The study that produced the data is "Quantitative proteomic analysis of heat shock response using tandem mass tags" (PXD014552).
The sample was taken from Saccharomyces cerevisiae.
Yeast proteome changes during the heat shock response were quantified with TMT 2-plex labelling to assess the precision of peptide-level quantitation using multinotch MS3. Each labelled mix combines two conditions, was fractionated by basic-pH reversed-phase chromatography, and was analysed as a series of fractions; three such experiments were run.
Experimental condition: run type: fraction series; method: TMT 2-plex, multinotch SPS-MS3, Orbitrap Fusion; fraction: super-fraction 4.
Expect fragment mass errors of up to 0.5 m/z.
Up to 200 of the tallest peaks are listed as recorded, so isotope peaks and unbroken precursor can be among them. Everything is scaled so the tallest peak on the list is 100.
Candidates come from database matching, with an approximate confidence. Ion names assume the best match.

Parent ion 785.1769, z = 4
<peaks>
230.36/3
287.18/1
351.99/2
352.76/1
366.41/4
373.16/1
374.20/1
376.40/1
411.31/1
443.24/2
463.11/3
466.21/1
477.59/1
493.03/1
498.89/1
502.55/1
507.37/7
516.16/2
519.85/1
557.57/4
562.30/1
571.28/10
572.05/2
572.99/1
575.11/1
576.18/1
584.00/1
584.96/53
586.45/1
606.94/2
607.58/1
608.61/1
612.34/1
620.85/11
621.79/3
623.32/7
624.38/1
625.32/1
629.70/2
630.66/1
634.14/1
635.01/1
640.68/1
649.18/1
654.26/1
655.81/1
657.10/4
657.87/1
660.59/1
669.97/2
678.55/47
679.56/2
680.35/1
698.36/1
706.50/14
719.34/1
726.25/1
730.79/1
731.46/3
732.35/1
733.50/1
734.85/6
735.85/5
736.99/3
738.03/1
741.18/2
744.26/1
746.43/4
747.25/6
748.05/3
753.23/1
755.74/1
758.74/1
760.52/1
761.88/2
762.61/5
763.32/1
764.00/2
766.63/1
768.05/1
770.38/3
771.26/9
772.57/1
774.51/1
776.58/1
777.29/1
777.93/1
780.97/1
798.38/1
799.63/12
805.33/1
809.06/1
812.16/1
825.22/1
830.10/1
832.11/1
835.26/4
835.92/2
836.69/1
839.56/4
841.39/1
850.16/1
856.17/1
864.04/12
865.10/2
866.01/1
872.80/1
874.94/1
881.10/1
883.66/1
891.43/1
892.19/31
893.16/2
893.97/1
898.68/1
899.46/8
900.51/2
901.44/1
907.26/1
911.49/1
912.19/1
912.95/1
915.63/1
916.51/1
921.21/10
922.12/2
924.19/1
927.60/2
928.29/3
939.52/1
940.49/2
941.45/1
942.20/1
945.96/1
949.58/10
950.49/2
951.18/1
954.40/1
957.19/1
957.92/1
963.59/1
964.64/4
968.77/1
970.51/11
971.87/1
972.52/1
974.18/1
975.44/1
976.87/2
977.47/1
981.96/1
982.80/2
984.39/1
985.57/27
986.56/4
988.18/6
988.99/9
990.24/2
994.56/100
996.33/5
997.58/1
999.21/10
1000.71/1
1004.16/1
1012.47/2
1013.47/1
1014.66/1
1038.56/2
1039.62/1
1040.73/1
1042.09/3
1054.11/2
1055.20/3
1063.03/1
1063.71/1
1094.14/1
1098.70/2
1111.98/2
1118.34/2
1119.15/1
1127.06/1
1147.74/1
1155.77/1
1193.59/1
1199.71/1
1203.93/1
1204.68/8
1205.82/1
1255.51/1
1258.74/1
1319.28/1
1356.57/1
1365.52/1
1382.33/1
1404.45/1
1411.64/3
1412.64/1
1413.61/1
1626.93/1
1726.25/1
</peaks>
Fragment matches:
366.41: b3^2
443.24: b5^2
463.11: y2
507.37: b6^2
557.57: y11^3
571.28: b7^2
584.96: y7^2
620.85: b8^2
623.32: y3
624.38: y3+i
678.55: b9^2
706.50: y9^2
731.46: b3
732.35: b3+i
734.85: b10^2
761.88: y10-18^2
771.26: y10^2
799.63: b11^2
864.04: b12^2
892.19: y12^2
899.46: y5
900.51: y5+i
921.21: b13^2
940.49: y13-18^2
949.58: y13^2
985.57: b14^2 or a6
999.21: y14^2
1038.56: y6-17
1039.62: y6-17+i
1042.09: b15^2
1054.11: y15-18^2
1411.64: y9
1412.64: y9+i
Best candidate: (tmt)-GSK(tmt)PGQQVDLEENEIRYLC(cam)SK(tmt)
Confidence: 99%
Modifications: a TMT 6/10/11-plex tag on the N-terminus, a TMT 6/10/11-plex tag on K3, carbamidomethylation on C19 and a TMT 6/10/11-plex tag on K21; Molecular formula: C127[13C]12H228N33[15N]3O43S; Protein: Serine/threonine-protein phosphatase PP1-2 (GLC7, P32598); Protein positions: 20-40; Precursor neutral mass: 3136.678 Da